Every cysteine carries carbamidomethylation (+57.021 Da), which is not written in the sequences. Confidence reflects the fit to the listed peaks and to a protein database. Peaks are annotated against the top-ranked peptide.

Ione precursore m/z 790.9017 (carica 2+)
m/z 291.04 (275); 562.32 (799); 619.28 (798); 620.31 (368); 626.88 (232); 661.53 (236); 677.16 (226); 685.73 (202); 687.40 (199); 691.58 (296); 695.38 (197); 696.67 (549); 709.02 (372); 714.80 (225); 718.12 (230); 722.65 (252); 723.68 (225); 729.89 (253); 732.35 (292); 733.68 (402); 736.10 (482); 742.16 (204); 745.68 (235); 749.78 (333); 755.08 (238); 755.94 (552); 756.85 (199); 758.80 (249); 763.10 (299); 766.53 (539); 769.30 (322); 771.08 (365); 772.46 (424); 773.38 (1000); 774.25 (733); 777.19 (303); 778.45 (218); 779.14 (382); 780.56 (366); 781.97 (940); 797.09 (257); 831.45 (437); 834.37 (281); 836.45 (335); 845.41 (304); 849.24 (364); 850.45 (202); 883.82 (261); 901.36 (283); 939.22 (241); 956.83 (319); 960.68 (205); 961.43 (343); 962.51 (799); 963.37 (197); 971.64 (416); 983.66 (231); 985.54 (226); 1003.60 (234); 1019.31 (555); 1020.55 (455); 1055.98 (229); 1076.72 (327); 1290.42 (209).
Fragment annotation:
parent-H2O^2: 781.97
y6: 562.32
b9: 962.51
y7: 619.28
b10: 1019.31
y15^2: 696.67
b7: 736.10
y7+i: 620.31
b8: 849.24
y9: 845.41
y8: 732.35
y3: 291.04
b7-H2O: 718.12
b13: 1290.42
y10: 960.68
b9+i: 963.37
Candidates, best first: {"[Acetyl]-M[Oxidation]FGGGLDIIGGLTGSK": "low", "[Acetyl]-M[Oxidation]FGGGLDIIGGITGSK": "low"}
The I/L forms fit the peaks equally well.

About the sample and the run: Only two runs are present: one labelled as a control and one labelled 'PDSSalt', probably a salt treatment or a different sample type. For digestion, trypsin was used. Acquired with CID fragmentation. The fragment scans are low resolution (about ±0.5 m/z).